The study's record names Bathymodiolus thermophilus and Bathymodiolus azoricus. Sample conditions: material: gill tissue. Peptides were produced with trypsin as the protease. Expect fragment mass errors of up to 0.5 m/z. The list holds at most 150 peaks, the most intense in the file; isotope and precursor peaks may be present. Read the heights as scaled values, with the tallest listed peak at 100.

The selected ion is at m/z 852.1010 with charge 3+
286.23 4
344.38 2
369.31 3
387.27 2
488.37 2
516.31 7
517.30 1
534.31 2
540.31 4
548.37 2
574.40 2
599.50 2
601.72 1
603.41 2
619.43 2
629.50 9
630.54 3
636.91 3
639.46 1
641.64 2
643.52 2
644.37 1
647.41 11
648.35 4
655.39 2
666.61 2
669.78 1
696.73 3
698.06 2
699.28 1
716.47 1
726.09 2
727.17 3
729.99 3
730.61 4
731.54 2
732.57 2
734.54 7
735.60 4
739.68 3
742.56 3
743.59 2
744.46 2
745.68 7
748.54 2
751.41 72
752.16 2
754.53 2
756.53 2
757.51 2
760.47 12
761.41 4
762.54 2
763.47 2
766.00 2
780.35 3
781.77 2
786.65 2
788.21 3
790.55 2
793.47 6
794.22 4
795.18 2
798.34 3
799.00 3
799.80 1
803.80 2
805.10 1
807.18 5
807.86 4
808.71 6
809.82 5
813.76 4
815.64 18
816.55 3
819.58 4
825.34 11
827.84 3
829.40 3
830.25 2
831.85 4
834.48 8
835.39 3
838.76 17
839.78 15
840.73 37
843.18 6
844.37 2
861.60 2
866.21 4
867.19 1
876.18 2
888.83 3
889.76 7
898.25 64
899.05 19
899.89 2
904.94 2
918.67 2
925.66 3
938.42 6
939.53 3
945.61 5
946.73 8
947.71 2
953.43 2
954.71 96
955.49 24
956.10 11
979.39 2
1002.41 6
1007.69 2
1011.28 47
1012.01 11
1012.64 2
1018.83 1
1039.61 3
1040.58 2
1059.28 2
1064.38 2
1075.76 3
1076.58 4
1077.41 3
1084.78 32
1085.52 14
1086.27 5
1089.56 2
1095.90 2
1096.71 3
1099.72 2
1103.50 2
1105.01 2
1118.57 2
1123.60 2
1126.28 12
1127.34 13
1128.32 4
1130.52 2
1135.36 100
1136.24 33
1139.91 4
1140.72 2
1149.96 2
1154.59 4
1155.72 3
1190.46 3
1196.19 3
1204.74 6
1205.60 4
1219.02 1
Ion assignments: 780.35: y7, 938.42: y9, 1039.61: y10, 1154.59: y11, 898.25: y17++, 954.71: y18++, 1011.28: y19++, 1084.78: y20++, 1135.36: y21++, 286.23: b2, 647.41: b5, 760.47: b6, 861.60: b7, 1126.28: y21-H2O++, 629.50: b5-H2O, 838.76: y16-H2O++ or y16-NH3++, 630.54: b5-H2O M+1, 761.41: b6 M+1, 939.53: y9 M+1, 1040.58: y10 M+1, 1155.72: y11 M+1
Possible peptides: {"VWTFIITPEANKDTGTNM(+15.99)TASLK": "99%"}
Modified residues: oxidation on M18; Mass error: +1.0 ppm; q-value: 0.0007; Observed mass: 2553.281 Da; Order taken from the database: V1-W2, P8-K12, G15-T16, N17-K23